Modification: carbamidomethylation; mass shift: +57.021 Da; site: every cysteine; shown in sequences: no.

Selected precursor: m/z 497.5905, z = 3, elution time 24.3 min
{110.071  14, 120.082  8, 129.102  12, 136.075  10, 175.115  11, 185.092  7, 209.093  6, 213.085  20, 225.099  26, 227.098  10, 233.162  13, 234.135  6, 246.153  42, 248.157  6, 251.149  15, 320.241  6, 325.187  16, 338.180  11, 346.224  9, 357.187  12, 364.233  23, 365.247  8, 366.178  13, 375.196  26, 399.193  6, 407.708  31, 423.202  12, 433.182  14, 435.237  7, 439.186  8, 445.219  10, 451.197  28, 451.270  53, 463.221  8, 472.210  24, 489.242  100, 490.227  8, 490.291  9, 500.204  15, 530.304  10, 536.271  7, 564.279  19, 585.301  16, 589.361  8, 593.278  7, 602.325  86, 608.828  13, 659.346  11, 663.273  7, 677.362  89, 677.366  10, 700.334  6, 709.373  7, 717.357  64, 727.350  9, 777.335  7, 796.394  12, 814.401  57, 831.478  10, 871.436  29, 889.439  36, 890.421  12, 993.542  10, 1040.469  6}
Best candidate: ILHSPEPDLNEAR, probability 99%
Modified residues: none
Calculated mass: 1489.7525 Da
Precursor mass error: -1.9 ppm
Intensity explained: 75%
Cleavages seen: 8 of 12
Ion assignments: [(110.071, "H immonium"), (185.092, "internal SP"), (213.085, "internal PD"), (225.099, "internal HS"), (246.153, "y2"), (251.149, "internal LH"), (338.180, "internal LHS"), (346.224, "b3-H2O"), (357.187, "y3-H2O"), (364.233, "b3"), (375.196, "y3"), (399.193, "y7-NH3++"), (407.708, "y7++"), (435.237, "internal LHSP"), (445.219, "b8++"), (451.197, "internal HSPE"), (451.270, "b4"), (463.221, "y8-H2O++"), (472.210, "y4-NH3"), (489.242, "y4"), (530.304, "b5-H2O"), (564.279, "y10++"), (585.301, "y5-NH3"), (602.325, "y5"), (659.346, "b6-H2O"), (677.362, "b6"), (700.334, "y6-NH3"), (717.357, "y6"), (796.394, "y7-H2O"), (814.401, "y7"), (871.436, "b8-H2O"), (889.439, "b8")]

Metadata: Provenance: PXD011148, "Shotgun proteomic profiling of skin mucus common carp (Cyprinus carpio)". The sample was taken from Cyprinus carpio. Mucus solubilized in urea/thiourea/CHAPS lysis buffer, sonicated; 1D SDS-PAGE, silver staining, in-gel trypsin digestion; nano-LC on a 25 cm PepMap C18 column, TripleTOF 5600+ with IDA library runs and SWATH quantification. Sample details: material: skin mucus; treatment: Ichthyophthirius multifiliis exposure by cohabitation; time: 9 days post-exposure; group: exposed 9 days. The proteins underwent trypsin digestion. Instrument of acquisition: TripleTOF 5600.